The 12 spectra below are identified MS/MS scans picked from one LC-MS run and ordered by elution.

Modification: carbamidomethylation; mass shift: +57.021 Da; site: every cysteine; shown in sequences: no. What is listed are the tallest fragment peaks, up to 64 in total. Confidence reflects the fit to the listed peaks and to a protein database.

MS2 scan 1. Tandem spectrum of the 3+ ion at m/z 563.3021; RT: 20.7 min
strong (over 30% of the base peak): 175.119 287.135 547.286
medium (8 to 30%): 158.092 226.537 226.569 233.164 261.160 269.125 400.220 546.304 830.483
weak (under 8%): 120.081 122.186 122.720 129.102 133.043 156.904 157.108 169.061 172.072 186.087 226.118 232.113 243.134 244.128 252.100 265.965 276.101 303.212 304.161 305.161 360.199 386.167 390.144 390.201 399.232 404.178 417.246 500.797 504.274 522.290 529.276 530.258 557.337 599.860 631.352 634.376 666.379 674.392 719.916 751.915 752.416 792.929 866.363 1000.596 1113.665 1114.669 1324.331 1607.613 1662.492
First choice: NAGNAM(ox)LGIGVGKGEKR
Reliability: 98%
Cleavages seen: 8 of 16
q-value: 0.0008
From protein: Cell division protein FtsZ (ftsZ, H9UAH5)
Residues whose order the peaks leave open: N1-A2, G3-N4, A5-M6, G8-I9, G10-V11, G12-E15
Matched peaks:
y1-H2O 157.108
a2 158.092
b2-NH3 169.061
y1 175.119
b2 186.087
y2 303.212
int. GNAM(ox) 390.144
y10^2 500.797
y11^2 557.337
y13-CH4SO^2 634.376
y13^2 666.379
y6 674.392
y15^2 751.915
y15^2 M+1 752.416
y8 830.483
y10 1000.596
y11 1113.665
y11 M+1 1114.669

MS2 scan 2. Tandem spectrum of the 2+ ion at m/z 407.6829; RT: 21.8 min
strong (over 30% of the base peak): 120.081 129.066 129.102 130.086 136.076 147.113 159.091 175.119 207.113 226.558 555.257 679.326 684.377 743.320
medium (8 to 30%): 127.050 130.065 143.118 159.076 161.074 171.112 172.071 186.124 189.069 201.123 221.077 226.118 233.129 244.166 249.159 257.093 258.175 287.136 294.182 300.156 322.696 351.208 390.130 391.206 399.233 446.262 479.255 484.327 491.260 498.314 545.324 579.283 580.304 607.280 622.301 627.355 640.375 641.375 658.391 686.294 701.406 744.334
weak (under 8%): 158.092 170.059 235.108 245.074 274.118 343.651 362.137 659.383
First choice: AGMM(ox)NFK
Reliability: 98%
Cleavages seen: 5 of 6
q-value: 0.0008
From protein: Hydroxylamine reductase (hcp, H9UDV4)
Residues whose order the peaks leave open: M4-N5
Matched peaks:
imm F 120.081
b2 129.066
y1-H2O 129.102
y1-NH3 130.086
y1 147.113
y2 294.182
y5^2 343.651
y4-CH4SO 491.260
y4 555.257
y5-CH4SO 622.301
y6-CH4SO 679.326
y5 686.294
y6 743.320

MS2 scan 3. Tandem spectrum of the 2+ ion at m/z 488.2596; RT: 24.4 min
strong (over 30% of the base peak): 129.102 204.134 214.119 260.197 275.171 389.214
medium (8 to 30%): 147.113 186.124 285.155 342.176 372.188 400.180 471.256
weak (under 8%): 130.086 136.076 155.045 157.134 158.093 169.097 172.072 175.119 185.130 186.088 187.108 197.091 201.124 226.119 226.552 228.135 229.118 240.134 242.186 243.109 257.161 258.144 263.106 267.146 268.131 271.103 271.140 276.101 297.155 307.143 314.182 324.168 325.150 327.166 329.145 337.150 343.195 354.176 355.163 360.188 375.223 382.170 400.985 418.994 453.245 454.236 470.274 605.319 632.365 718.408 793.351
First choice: GNATASDVLK
Reliability: 90%
Cleavages seen: 5 of 9
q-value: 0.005
From protein: UDP-N-acetylenolpyruvoylglucosamine reductase (murB, H9UBK7)
Residues whose order the peaks leave open: G1-N2, A5-V8
Matched peaks:
y1-H2O 129.102
y1-NH3 130.086
y1 147.113
b2-NH3 155.045
b2 172.072
y2-H2O 242.186
b3 243.109
y2 260.197
y6 632.365

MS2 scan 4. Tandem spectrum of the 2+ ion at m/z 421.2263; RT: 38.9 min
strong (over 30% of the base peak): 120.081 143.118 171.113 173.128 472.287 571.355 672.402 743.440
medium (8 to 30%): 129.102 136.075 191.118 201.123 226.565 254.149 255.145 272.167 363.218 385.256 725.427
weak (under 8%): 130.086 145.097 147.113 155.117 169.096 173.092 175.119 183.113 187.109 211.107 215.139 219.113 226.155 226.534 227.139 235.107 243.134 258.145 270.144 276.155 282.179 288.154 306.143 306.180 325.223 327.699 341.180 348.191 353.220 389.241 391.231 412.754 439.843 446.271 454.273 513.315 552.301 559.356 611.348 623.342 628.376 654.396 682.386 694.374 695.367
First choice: FAAYLEK
Reliability: 99%
Cleavages seen: 6 of 6
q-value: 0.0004
From protein: PpiC domain-containing protein (Ferpe_1477, H9UDF3)
Residues whose order the peaks leave open: none
Matched peaks:
imm F 120.081
y1-H2O 129.102
y1-NH3 130.086
imm Y 136.075
y1 147.113
a2 191.118
b2 219.113
y2-H2O 258.145
y2 276.155
y3 389.241
y4 552.301
y5 623.342
y6 694.374
Probable co-eluting peptide: VATVSLPR/2 at m/z 421.76, with b2 171.113, y1 175.119, y3 385.256, y4 472.287, y5 571.355, y6 672.402, y7 743.440

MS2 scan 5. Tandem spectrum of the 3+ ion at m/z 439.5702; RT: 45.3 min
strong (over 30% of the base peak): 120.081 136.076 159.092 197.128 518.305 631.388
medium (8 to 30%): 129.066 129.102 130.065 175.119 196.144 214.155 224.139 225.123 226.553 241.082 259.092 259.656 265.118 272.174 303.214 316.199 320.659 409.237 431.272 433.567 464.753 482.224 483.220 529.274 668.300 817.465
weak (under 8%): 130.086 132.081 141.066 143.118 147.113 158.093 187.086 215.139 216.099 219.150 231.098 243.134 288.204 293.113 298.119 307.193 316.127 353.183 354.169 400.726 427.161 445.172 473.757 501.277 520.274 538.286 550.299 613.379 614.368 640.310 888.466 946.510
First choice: QLEEWLSQKR
Reliability: 99%
Cleavages seen: 7 of 9
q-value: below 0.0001
From protein: DUF4912 domain-containing protein (Ferpe_1205, H9UCQ0)
Residues whose order the peaks leave open: Q1-E3
Matched peaks:
y1-NH3 158.093
imm W 159.092
y1 175.119
a2 214.155
int. LE-CO 215.139
int. SQ 216.099
b2-H2O 224.139
b2-NH3 225.123
int. EE-CO 231.098
int. EE-H2O 241.082
int. LE 243.134
int. EE 259.092
y4^2 259.656
int. EW-H2O 298.119
y2 303.214
y5-H2O^2 307.193
int. EW 316.127
y5^2 316.199
b3-H2O 353.183
b3-NH3 354.169
y6-NH3^2 400.726
y6^2 409.237
int. EEW-H2O 427.161
y3 431.272
parent-H2O^3 433.567
int. EEW 445.172
y7-H2O^2 464.753
y7^2 473.757
b4-H2O 482.224
y4-NH3 501.277
y4 518.305
y8-H2O^2 529.274
y5-H2O 613.379
y5-NH3 614.368
y5 631.388
b5-H2O 668.300
y6 817.465
y7 946.510

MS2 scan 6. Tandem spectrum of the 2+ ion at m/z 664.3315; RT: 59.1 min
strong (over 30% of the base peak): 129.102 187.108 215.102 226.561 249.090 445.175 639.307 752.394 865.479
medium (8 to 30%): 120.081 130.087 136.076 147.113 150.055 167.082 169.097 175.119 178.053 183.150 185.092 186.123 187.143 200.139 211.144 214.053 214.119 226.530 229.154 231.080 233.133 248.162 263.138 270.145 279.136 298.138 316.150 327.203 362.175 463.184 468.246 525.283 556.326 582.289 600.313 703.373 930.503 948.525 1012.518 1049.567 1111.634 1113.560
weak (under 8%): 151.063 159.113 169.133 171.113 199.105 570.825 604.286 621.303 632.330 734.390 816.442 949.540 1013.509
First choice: DVTM(ox)IIGNGYTK
Reliability: 99%
Cleavages seen: 9 of 11
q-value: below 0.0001
From protein: Theronine dehydrogenase-like Zn-dependent dehydrogenase (Ferpe_0540, H9UAY5)
Residues whose order the peaks leave open: D1-V2, G9-Y10
Matched peaks:
y1-H2O 129.102
y1-NH3 130.087
imm Y 136.076
y1 147.113
int. IG 171.113
a2 187.108
b2 215.102
int. TM(ox)-H2O 231.080
y2 248.162
int. TM(ox) 249.090
b3-H2O 298.138
b3 316.150
int. TM(ox)I 362.175
b4-H2O 445.175
b4 463.184
y4 468.246
y5 582.289
y6-H2O 621.303
parent-CH4SO^2 632.330
y6 639.307
y7-H2O 734.390
y7 752.394
y8 865.479
y9 1012.518
y10-CH4SO 1049.567
y10 1113.560

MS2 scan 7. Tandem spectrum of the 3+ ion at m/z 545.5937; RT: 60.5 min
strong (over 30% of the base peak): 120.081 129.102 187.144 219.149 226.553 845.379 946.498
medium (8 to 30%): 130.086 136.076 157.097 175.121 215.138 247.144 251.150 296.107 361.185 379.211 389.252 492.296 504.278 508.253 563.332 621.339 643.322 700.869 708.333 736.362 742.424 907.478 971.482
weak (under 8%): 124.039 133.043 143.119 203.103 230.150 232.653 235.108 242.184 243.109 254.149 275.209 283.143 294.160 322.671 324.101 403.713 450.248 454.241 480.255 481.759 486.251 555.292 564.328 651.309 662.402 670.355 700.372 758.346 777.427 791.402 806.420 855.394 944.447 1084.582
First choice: TTCYFGVGAIDKM(ox)R
Reliability: 99%
Cleavages seen: 7 of 13
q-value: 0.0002
From protein: Alcohol dehydrogenase, class IV (Ferpe_1767, H9UE77)
Residues whose order the peaks leave open: C3-Y4, G6-V7, G8-I10, K12-M13
Matched peaks:
imm F 120.081
imm C(cam) 133.043
imm Y 136.076
y1 175.121
b2 203.103
y4^2 283.143
int. FGVG 361.185
y7^2 403.713
y3 450.248
y9^2 481.759
y10^2 555.292
y12-NH3^2 708.333
y7-CH4SO 742.424
y7 806.420
Probable co-eluting peptide: IHQLAVDFGM(ox)DTLR/3 at m/z 544.61, with b2 251.150, b3 379.211, y3 389.252, b4 492.296, y4 504.278, b5 563.332, y5 651.309, b6 662.402, b7 777.427

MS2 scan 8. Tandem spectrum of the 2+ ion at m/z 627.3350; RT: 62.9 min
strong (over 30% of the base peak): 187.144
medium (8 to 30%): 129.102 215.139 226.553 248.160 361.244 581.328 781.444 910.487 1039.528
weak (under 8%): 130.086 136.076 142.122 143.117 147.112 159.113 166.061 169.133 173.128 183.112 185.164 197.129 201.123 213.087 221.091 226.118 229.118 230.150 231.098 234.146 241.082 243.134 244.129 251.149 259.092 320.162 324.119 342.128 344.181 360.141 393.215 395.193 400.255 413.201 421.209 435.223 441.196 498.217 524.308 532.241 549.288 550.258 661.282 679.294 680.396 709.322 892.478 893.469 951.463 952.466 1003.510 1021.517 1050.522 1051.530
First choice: TLEETVGYLTK
Reliability: 99%
Cleavages seen: 9 of 10
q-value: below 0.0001
From protein: PpiC domain-containing protein (Ferpe_1476, H9UDF2)
Residues whose order the peaks leave open: T1-L2
Matched peaks:
y1-H2O 129.102
y1-NH3 130.086
imm Y 136.076
y1 147.112
int. TV-CO 173.128
int. TV-H2O 183.112
a2 187.144
b2-H2O 197.129
int. TV 201.123
int. ET-H2O 213.087
b2 215.139
int. GY 221.091
y2-H2O 230.150
int. ET 231.098
int. EE-H2O 241.082
int. LE 243.134
y2 248.160
int. EE 259.092
int. VGY 320.162
int. EET-H2O 342.128
b3 344.181
int. EET 360.141
y3 361.244
int. TVGY 421.209
int. GYLT 435.223
y4 524.308
y5 581.328
y6 680.396
y7 781.444
y8-H2O 892.478
y8 910.487
y9-H2O 1021.517
y9 1039.528

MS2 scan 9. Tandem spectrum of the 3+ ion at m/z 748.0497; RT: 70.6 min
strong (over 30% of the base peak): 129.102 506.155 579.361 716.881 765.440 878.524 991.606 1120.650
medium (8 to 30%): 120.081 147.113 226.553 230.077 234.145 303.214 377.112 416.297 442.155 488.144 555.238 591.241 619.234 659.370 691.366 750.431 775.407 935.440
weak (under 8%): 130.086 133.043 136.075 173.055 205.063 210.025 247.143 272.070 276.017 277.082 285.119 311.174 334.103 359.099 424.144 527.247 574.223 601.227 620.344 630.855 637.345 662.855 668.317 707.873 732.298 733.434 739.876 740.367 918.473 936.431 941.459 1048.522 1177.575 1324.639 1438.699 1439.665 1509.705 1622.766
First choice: KYGATVIANFELCHYLQSK
Reliability: 90%
Cleavages seen: 10 of 18
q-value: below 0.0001
From protein: UPF0173 metal-dependent hydrolase Ferpe_0911 (Ferpe_0911, H9UBX9)
Residues whose order the peaks leave open: K1-V6, H14-Q17
Matched peaks:
imm F 120.081
y1-H2O 129.102
y1-NH3 130.086
imm C(cam) 133.043
imm Y 136.075
y1 147.113
y2 234.145
b6 620.344
b7 733.434
y6 775.407
y7 935.440
y8 1048.522
y9 1177.575
y10 1324.639
y11 1438.699
y12 1509.705

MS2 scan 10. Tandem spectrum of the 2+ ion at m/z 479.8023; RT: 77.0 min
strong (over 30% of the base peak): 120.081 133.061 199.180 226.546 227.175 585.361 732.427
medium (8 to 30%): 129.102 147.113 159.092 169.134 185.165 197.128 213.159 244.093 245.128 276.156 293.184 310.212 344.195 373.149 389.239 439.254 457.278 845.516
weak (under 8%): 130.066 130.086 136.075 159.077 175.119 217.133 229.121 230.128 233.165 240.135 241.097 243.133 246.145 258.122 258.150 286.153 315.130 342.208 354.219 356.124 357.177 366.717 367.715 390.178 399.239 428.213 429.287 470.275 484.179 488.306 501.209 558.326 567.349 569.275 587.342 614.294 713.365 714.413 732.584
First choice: LLFPVIEK
Reliability: 99%
Cleavages seen: 7 of 7
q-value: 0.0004
From protein: Radical SAM family uncharacterized protein (Ferpe_1088, H9UCF0)
Residues whose order the peaks leave open: none
Matched peaks:
imm F 120.081
y1-H2O 129.102
y1-NH3 130.086
y1 147.113
int. PV-CO 169.134
int. VI-CO 185.165
int. PV 197.128
a2 199.180
int. VI 213.159
int. FP-CO 217.133
b2 227.175
int. IE 243.133
int. FP 245.128
y2 276.156
y5^2 293.184
int. PVI 310.212
int. FPV 344.195
y6^2 366.717
y3 389.239
int. PVIE 439.254
int. LFPV 457.278
y4 488.306
y5-H2O 567.349
y5 585.361
y6-H2O 714.413
y6 732.427
y7 845.516

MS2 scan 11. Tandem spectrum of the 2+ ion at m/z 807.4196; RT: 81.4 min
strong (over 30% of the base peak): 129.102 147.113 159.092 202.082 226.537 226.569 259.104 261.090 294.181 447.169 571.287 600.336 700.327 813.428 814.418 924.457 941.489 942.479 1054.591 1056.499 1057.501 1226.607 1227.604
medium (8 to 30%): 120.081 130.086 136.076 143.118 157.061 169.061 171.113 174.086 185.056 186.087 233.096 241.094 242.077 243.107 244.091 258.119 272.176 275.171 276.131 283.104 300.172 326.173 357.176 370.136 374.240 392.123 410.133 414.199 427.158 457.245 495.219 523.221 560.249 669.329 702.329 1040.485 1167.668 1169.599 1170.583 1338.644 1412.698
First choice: MEWLIQNVPEVQK
Reliability: 99%
Cleavages seen: 7 of 12
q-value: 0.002
From protein: ATP:glycerol 3-phosphotransferase (Ferpe_0208, H9UA16)
Residues whose order the peaks leave open: M1-E2, I5-V8, P9-E10
Matched peaks:
y1-H2O 129.102
y1-NH3 130.086
y1 147.113
imm W 159.092
a2 233.096
b2 261.090
y2 275.171
int. VPE 326.173
int. EVQ 357.176
y3 374.240
b3 447.169
b4 560.249
y5 600.336
y9 1054.591
y10 1167.668
Probable co-eluting peptide: SNGQGLDQLENYFK/2 at m/z 806.88, with b2 202.082, b3 259.104, y2 294.181, y3 457.245, y4 571.287, y5 700.327, y8 1056.499, y10 1226.607

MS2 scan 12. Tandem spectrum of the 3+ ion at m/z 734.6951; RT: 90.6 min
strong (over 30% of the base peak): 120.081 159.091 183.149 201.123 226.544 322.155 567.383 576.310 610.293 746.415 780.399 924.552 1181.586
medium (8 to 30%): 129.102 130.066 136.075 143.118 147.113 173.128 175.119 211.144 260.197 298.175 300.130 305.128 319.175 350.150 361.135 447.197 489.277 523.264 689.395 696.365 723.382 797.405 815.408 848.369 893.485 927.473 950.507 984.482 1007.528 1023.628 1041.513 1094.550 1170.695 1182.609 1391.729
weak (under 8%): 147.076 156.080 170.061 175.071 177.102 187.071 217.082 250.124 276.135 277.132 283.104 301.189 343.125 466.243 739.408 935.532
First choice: WYWFQDGEM(ox)FTKPPILK
Reliability: 90%
Cleavages seen: 5 of 16
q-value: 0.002
From protein: Lipoprotein (Ferpe_0451, H9UAP8)
Residues whose order the peaks leave open: W1-Y2, W3-Q5, D6-K12, P13-I15
Matched peaks:
imm F 120.081
y1-H2O 129.102
imm Y 136.075
y1 147.113
imm W 159.091
y2 260.197
a2 322.155
b2 350.150
y5 567.383
y12^2 696.365
y12 1391.729

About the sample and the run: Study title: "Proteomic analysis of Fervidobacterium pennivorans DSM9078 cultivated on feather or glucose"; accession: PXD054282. Organism: Fervidobacterium pennivorans DSM 9078. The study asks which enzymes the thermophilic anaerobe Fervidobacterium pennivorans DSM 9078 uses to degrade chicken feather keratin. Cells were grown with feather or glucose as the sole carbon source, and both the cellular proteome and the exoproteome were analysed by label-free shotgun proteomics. Proteins were extracted by bead-beating, briefly run into SDS-PAGE as a single band, alkylated and digested with trypsin. Peptides were analysed on an Orbitrap Exploris 480 in data-dependent mode and quantified by spectral counting. The sample: strain: DSM 9078; genome: CP003260. Protease used: trypsin. Instrument: Orbitrap Exploris 480.